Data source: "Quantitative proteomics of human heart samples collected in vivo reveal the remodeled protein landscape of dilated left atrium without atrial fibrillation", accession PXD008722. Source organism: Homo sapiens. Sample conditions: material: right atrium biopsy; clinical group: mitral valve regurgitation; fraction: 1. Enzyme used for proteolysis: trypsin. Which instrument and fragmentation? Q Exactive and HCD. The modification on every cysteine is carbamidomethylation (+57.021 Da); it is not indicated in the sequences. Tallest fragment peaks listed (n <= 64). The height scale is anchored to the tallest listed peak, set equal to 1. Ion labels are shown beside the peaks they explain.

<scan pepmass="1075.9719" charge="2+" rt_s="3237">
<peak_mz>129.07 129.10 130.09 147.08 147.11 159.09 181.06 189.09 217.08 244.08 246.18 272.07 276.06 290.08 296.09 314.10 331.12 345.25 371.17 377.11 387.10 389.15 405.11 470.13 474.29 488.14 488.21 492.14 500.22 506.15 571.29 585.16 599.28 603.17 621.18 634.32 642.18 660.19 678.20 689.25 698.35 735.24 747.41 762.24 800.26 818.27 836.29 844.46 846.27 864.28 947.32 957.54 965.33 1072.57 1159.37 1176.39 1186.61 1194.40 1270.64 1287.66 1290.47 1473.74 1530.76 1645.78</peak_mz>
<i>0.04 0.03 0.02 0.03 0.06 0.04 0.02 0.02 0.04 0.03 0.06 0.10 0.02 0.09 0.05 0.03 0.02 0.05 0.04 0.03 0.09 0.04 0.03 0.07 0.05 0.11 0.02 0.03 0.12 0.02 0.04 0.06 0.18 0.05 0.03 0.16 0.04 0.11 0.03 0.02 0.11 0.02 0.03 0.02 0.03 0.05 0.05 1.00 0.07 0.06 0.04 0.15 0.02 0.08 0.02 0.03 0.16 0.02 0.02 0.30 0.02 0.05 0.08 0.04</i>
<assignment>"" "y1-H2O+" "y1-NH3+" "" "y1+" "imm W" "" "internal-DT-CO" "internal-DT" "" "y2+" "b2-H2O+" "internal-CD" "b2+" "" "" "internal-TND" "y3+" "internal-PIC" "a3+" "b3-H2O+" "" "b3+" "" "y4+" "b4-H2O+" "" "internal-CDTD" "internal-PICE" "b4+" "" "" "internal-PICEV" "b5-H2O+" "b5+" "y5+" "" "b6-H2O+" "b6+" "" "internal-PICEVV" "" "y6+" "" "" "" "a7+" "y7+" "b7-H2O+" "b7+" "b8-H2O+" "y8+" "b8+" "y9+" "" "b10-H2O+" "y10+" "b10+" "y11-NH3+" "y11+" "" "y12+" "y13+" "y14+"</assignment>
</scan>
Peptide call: ECDTDGWTNDIPICEVVK
Confidence in the match: secure
Modifications: only the fixed ones
Elemental formula: C90H139N23O34S2
Monoisotopic mass: 2149.9296 Da
Explained intensity: 86%
Bond coverage: 16 of 17
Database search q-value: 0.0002
Source protein: Complement factor H (CFH, P08603)
Protein positions: 128-145
Measured neutral mass: 2149.929 Da